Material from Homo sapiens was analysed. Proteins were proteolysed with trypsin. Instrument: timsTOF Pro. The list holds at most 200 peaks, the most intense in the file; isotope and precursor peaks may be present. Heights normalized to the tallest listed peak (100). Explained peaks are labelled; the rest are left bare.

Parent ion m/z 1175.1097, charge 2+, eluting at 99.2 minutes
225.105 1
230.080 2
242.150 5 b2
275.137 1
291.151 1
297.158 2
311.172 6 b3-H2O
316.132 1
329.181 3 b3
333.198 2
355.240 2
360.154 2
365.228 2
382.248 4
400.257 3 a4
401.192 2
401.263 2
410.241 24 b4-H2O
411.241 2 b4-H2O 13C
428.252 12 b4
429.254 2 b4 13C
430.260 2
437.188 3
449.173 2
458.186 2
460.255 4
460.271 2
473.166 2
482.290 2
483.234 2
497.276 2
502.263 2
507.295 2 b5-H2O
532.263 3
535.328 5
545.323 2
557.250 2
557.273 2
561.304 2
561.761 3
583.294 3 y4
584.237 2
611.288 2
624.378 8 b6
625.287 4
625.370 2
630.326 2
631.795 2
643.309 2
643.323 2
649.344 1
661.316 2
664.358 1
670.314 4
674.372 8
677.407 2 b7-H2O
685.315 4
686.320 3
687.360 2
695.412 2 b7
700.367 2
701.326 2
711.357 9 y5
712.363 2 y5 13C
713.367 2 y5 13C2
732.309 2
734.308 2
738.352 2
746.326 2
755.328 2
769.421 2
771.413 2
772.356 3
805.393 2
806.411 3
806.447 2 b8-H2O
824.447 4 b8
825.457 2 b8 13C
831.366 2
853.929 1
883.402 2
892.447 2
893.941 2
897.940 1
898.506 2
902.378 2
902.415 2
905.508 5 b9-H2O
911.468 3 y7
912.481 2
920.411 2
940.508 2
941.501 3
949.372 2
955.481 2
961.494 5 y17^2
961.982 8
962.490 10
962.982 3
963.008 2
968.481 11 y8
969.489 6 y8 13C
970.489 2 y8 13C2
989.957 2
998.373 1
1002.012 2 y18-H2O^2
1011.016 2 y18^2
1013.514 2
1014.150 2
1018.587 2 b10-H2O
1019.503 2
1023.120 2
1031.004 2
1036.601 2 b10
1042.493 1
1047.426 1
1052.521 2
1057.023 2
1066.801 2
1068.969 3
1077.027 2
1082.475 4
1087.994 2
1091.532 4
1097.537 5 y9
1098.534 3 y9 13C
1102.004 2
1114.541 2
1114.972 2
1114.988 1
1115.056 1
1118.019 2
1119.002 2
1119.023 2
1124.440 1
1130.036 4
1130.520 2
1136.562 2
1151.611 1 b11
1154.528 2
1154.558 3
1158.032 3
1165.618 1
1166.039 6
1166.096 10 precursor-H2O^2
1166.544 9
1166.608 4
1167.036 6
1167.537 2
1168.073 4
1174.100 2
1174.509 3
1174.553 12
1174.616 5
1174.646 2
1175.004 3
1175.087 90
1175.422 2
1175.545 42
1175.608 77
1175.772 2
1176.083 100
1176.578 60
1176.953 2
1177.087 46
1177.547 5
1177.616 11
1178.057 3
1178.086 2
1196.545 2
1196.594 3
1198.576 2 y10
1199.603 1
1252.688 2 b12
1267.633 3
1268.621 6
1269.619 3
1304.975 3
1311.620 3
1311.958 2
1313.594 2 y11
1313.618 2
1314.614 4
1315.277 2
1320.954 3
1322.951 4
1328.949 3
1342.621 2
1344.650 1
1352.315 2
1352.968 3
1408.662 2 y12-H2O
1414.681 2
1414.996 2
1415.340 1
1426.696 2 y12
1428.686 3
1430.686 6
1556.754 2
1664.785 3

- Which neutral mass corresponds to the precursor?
  M = (m/z − 1.00728) × 2 = 2348.205 Da.

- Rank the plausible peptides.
  IQSVPVAEVLDTEGSIQNFFR - almost certain, 99%

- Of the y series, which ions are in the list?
  y4, y5, y7, y8, y9, y10, y11, y12, y17 and y18.

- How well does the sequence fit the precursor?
  The theoretical value, m/z 1175.1079, yields a relative error of +1.5 ppm.

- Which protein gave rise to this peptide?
  Phosphatidylinositol 3-kinase catalytic subunit type 3 (PIK3C3, Q8NEB9), residues 685 to 705.